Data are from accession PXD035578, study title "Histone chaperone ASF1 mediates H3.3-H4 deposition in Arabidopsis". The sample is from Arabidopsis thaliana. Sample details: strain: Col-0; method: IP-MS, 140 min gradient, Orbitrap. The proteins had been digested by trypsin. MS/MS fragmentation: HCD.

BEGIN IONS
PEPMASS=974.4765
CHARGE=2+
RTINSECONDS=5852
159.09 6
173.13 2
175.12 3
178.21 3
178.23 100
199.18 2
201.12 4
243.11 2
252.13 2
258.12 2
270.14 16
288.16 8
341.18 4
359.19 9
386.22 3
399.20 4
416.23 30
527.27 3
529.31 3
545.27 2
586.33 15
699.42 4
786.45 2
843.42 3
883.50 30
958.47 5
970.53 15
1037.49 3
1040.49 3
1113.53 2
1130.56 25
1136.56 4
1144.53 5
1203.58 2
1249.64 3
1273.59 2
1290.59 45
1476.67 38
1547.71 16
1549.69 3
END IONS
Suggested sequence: ISSLAWC[+57.0215]C[+57.0215]SPSIGLPSGR
Conf.: high
Precursor mass error: +2.2 ppm; Intensity explained: 65%; Cleavages seen: 14 of 17; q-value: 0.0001
Identified fragments:
mz,ion
175.12,y1
416.23,y4
529.31,y5
586.33,y6
699.42,y7
786.45,y8
883.50,y9
970.53,y10
1130.56,y11
1290.59,y12
1476.67,y13
1547.71,y14
201.12,b2
288.16,b3
399.20,y4-NH3
1113.53,y11-NH3
270.14,b3-H2O
173.13,a2
258.12,internal AW
359.19,internal SSLA
159.09,W immonium